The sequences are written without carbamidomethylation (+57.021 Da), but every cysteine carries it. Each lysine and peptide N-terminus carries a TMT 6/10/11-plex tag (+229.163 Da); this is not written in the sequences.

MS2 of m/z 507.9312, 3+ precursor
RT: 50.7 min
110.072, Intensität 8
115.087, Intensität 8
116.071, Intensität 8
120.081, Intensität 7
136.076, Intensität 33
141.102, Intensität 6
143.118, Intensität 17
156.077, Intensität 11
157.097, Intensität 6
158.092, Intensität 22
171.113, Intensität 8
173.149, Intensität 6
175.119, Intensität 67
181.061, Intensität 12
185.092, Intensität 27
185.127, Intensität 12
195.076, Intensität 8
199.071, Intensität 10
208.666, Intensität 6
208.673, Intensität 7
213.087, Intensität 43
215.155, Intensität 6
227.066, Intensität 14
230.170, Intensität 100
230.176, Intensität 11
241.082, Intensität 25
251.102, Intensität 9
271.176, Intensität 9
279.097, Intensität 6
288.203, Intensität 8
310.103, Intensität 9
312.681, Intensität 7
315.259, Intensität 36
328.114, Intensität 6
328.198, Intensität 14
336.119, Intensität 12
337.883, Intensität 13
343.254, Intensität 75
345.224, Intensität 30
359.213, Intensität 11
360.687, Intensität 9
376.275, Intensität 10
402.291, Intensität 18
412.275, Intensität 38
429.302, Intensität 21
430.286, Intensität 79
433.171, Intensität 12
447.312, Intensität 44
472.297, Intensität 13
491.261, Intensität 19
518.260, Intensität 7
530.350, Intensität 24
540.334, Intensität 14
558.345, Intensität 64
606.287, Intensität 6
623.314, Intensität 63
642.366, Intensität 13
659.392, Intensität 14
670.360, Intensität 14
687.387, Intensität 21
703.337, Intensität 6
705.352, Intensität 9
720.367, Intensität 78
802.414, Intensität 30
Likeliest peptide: LSQEDPDYGIR
Confidence: confident, 99%
Could also be: n/a
Mods: only the fixed ones
Formula: C63[13C]4H105N16[15N]O23
Calculated monoisotopic mass: 1520.7674 Da
Explained intensity: 76%
Bond coverage: 9 of 10
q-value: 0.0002
Neutral mass: 1520.772 Da
Order not shown by the fragments: D7-Y8
Assigned peaks:
230.170	intact tag
430.286	b2+
720.367	y6+
343.254	b1+
175.119	y1+
558.345	b3+
623.314	y5+
213.087	internal DP
412.275	b2-H2O+
315.259	a1+
136.076	immonium Y
345.224	y3+
802.414	b5+
185.092	internal DP-CO
530.350	a3+
158.092	y1-NH3+
687.387	b4+
491.261	y4-NH3+
402.291	a2+
143.118	internal GI-CO
659.392	a4+
328.198	y3-NH3+
670.360	b4-NH3+
540.334	b3-H2O+
433.171	internal PDYG
336.119	internal DYG
271.176	y2-NH3+
360.687	y6++
251.102	internal DY-CO
288.203	y2+
171.113	internal GI
328.114	internal DPD
279.097	internal DY
606.287	y5-NH3+
703.337	y6-NH3+

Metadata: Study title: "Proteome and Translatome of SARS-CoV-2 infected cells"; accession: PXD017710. The origin of the sample is Homo sapiens. Digestion protease: trypsin. Acquisition details: instrument Q Exactive HF, fragmentation HCD.